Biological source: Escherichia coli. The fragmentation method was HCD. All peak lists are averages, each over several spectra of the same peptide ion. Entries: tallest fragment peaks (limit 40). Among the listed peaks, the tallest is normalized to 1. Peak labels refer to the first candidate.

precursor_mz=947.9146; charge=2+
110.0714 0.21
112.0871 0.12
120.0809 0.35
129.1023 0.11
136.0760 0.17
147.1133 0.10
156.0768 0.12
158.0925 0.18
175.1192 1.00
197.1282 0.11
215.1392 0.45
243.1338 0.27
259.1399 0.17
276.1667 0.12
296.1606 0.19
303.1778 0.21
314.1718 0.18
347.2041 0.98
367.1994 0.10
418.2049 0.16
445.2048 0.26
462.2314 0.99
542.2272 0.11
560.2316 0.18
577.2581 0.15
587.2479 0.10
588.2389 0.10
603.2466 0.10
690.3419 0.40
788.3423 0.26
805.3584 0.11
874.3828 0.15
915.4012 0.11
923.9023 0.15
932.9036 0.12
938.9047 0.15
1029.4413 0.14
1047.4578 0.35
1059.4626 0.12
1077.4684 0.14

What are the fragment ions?
175.1192 is y1 +R; 276.1667 is y2 +T; 347.2041 is y3 +A; 462.2314 is y4 +D; 577.2581 is y5 +D; 690.3419 is y6 +L; 243.1338 is b2 +EL; 314.1718 is b3 +A; 158.0925 is y1-NH3; 259.1399 is y2-NH3; 445.2048 is y4-NH3; 560.2316 is y5-NH3; 874.3828 is y16-H2O 2+; 296.1606 is b3-H2O; 367.1994 is b4-H2O; 215.1392 is a2; 938.9047 is precursor-H2O 2+; 112.0871 is immonium R-NH3; 120.0809 is immonium F

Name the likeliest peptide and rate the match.
ELAAFSQFASDLDDATR + a potassium ion in place of a proton (+37.956 Da) (site open)
Match confidence: confident, 99%
Lower-ranked matches: none close

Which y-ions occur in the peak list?
y1, y2, y3, y4, y5 and y6.

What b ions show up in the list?
b2 and b3.